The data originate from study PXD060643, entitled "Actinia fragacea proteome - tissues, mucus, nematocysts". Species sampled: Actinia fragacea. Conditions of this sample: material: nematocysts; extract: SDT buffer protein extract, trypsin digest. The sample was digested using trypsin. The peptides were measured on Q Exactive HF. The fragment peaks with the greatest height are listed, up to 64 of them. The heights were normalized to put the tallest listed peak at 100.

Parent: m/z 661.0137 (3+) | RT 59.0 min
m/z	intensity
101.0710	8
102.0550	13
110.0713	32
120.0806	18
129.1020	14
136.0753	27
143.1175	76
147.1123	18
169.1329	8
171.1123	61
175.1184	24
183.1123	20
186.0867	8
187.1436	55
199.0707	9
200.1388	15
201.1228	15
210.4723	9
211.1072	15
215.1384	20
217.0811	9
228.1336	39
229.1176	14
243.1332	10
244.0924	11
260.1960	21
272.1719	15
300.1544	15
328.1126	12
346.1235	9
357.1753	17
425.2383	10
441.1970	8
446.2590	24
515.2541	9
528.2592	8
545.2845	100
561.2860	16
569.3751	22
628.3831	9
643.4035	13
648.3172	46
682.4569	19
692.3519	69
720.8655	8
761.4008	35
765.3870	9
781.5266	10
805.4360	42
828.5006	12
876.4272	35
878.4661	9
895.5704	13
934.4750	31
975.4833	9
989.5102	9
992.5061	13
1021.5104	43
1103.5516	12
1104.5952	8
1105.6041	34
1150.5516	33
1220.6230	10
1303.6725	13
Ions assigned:
y1 147.1123
y2 260.1960
y4 446.2590
y5 561.2860
y6 648.3172
y7 761.4008
y8 876.4272
y9 989.5102
y10 1103.5516
y12 1303.6725
y13(2+) 720.8655
y17(2+) 934.4750
b2 228.1336
b3 357.1753
b7 765.3870
b8 878.4661
b9 992.5061
b10 1105.6041
b11 1220.6230
y1-H2O 129.1020
b2-NH3 211.1072
b9-NH3 975.4833
a2 200.1388
internal GEL 300.1544
imm(E) 102.0550
imm(H) 110.0713
Assignment: LNEIAHSLNLDLSDGELK - 99%
Modified residues: none | Formula: C85H141N23O31 | Mass error: +1.5 ppm | Matched intensity: 37% | Backbone bonds with an ion: 15 of 17 | Measured neutral mass: 1980.019 Da | Stretches of unproven order: I4-A5, G15-E16